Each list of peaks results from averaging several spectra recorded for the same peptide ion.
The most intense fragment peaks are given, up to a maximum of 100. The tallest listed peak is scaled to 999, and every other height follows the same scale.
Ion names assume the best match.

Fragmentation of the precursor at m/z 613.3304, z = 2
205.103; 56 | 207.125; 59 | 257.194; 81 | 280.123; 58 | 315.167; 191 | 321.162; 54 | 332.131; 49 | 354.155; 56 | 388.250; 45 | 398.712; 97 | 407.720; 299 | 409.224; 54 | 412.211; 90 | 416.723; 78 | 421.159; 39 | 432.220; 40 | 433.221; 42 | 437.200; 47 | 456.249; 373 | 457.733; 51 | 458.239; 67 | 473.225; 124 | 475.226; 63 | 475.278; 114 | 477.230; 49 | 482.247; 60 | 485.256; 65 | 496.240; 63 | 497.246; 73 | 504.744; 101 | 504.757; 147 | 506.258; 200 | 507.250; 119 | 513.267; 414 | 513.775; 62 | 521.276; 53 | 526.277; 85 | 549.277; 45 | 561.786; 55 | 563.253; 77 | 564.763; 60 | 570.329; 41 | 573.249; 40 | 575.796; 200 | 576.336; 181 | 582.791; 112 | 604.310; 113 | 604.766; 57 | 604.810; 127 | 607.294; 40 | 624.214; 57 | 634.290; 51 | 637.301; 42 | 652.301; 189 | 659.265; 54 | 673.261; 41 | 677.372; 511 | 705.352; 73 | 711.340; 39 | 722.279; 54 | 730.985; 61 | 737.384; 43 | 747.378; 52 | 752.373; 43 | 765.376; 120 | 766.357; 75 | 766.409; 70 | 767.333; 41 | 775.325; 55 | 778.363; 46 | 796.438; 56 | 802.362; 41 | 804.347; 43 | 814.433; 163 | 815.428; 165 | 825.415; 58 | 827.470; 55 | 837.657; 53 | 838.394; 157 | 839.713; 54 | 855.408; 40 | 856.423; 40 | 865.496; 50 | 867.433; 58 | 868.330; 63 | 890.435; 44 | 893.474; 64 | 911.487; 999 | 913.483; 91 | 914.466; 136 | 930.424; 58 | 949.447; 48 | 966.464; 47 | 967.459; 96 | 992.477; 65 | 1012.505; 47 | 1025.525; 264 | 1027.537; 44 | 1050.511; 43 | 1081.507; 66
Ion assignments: b3 315.167, y3 388.250, y7-H2O++ 398.712, y7++ 407.720, b4 412.211, y8++ 456.249, b9-NH3++ 475.226, y4 475.278, y9-NH3++ 504.757, y9++ 513.267, y9++ 13C 513.775, a5 521.276, b5 549.277, y5 576.336, precursor-H2O++ 604.310, precursor-NH3++ 604.810, internal PHTTSQ 652.301, y6 677.372, y7-H2O 796.438, y7 814.433, y7 13C 815.428, b8 838.394, y8-H2O 893.474, y8 911.487, b9-NH3 949.447, b9 966.464, y9 1025.525
Assignment: SINPHTTSQLK
Confidence in the match: 99%
Mods: none | Molecular formula: C52H88N16O18 | Calculated monoisotopic mass: 1224.6463 Da | Bonds covered: 8 of 10 | Residues whose order the peaks leave open: S1-I2, L10-K11

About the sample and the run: The sample was taken from Zea mays. The spectra were recorded with CID fragmentation.